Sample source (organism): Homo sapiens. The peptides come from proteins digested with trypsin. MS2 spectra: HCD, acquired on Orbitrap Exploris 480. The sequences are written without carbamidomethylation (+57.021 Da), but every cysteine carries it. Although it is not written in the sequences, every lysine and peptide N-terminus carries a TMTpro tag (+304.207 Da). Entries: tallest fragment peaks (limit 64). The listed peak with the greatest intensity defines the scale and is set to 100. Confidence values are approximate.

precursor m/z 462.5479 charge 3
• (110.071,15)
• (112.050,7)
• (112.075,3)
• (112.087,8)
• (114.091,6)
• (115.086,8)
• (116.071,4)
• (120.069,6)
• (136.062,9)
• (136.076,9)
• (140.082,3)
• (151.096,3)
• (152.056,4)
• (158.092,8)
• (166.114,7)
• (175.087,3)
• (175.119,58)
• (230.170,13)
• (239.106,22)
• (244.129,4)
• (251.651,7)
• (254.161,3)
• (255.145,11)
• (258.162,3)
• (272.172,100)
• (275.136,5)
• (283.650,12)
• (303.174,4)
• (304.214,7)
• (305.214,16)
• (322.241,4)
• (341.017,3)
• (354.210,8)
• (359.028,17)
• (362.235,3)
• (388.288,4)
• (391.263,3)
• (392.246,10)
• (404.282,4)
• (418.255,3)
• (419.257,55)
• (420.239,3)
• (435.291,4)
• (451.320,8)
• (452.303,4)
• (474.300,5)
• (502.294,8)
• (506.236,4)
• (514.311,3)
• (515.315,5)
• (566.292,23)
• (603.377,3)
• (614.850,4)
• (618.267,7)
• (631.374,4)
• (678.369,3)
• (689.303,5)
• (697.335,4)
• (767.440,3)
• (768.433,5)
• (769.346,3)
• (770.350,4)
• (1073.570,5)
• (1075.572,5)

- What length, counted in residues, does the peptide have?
  Peptide length = 9 residues.

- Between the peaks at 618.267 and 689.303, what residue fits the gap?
  Peak-to-peak difference 71.036; matches alanine (A), residue mass 71.037.

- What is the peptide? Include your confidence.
  NM[Oxidation]MAACDPR
Estimated probability: 99%

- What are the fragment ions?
  y1 (175.119), y2 (272.172), y5 (618.267), y6 (689.303), b1 (419.257), b2 (566.292), b3 (697.335), y1-17 (158.092), y2-18 (254.161), y2-17 (255.145), b2-64 (502.294), a1 (391.263), R-17 immonium (112.087), intact tag (305.214)

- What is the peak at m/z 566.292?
  The ion observed at m/z 566.292 is b2. It represents the first 2 residues (NM), charge 1+.

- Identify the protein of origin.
  Tubulin beta-3 chain (TUBB3, Q13509), residues 298 to 306; the same sequence is also encoded elsewhere (other genes: 8).

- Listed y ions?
  y1, y2, y5 and y6.